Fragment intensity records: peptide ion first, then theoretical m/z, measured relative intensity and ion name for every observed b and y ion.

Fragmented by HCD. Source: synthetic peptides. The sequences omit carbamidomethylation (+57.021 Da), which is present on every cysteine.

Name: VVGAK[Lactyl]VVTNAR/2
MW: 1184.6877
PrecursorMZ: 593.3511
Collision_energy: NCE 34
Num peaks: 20
175.119 61 y1+
199.144 161 b2+
246.156 26 y2+
256.166 150 b3+
327.203 40 b4+
360.199 49 y3+
430.253 68 y7++
461.247 224 y4+
465.772 15 y8++
494.283 7 y9++
527.319 84 b5+
543.817 27 y10++
560.315 536 y5+
626.387 22 b6+
659.383 639 y6+
725.456 2 b7+
859.500 325 y7+
930.537 106 y8+
987.558 999 y9+
1086.627 37 y10+

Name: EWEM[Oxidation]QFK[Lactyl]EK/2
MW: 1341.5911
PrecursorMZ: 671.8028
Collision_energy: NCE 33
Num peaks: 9
147.113 666 y1+
276.155 395 y2+
316.129 217 b2+
449.721 112 y6++
476.271 999 y3+
623.340 931 y4+
751.398 581 y5+
898.434 453 y6+
1027.476 497 y7+

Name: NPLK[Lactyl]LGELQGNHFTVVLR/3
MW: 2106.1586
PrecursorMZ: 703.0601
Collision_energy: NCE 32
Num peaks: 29
175.119 665 y1+
212.103 454 b2+
288.203 179 y2+
325.187 687 b3+
387.271 173 y3+
436.261 72 y7++
486.340 37 y4+
493.283 91 y8++
521.793 77 y9++
525.303 294 b4+
585.823 103 y10++
587.388 533 y5+
638.387 46 b5+
642.365 260 y11++
695.409 52 b6+
706.886 232 y12++
734.456 365 y6+
735.397 893 y13++
760.896 45 b13++
791.939 999 y14++
871.515 198 y7+
891.997 232 y15++
948.539 170 y16++
985.558 13 y8+
997.065 12 y17++
1042.579 498 y9+
1170.638 113 y10+
1283.722 54 y11+
1469.786 83 y13+

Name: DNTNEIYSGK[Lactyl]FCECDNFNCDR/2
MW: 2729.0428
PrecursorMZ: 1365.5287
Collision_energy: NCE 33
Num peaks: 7
175.119 499 y1+
230.077 336 b2+
290.146 165 y2+
331.125 226 b3+
445.168 149 b4+
574.210 999 b5+
687.294 222 b6+

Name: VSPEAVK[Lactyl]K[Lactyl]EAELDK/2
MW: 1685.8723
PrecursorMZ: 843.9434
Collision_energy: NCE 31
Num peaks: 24
147.113 346 y1+
187.108 182 b2+
262.140 368 y2+
284.160 117 b3+
375.224 227 y3+
413.203 122 b4+
484.240 166 b5+
504.266 109 y4+
552.793 43 y8++
575.304 122 y5+
583.309 119 b6+
702.367 152 y11++
704.346 189 y6+
750.893 999 y12++
783.425 125 b7+
794.409 134 y13++
904.462 328 y7+
983.541 11 b8+
1104.578 365 y8+
1203.647 196 y9+
1274.684 399 y10+
1403.726 26 y11+
1500.779 13 y12+
1587.811 48 y13+

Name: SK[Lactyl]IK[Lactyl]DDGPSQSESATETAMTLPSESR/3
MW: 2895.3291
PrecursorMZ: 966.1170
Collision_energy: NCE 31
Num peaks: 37
175.119 162 y1+
262.151 128 y2+
288.155 380 b2+
391.194 65 y3+
401.239 343 b3+
416.208 25 b6++
444.719 29 b7++
478.226 237 y4+
496.247 373 y9++
575.278 999 y5+
600.791 46 b10++
601.356 206 b4+
644.307 54 b11++
688.362 312 y6+
716.383 75 b5+
752.344 65 b13++
789.410 433 y7+
831.409 39 b6+
838.386 56 b15++
888.431 71 b7+
920.451 374 y8+
953.432 27 b17++
991.488 234 y9+
1072.516 37 b9+
1092.535 265 y10+
1200.574 77 b10+
1221.578 101 y11+
1287.606 58 b11+
1322.626 143 y12+
1393.663 89 y13+
1416.649 28 b12+
1480.695 21 y14+
1574.718 11 b14+
1609.737 11 y15+
1696.769 17 y16+
1804.808 6 b16+
1905.856 4 b17+

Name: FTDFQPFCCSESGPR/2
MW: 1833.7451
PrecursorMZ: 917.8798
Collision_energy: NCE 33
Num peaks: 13
175.119 65 y1+
249.123 59 b2+
364.150 249 b3+
416.225 76 y4+
511.219 26 b4+
598.745 41 y10++
632.300 47 y6+
792.331 56 y7+
952.361 102 y8+
1099.430 70 y9+
1196.482 999 y10+
1324.541 63 y11+
1586.636 24 y13+

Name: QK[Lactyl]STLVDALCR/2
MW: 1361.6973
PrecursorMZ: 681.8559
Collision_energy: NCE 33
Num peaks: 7
175.119 999 y1+
329.182 791 b2+
416.214 212 b3+
517.769 78 y9++
630.346 51 b5+
915.478 46 b8+
1034.530 185 y9+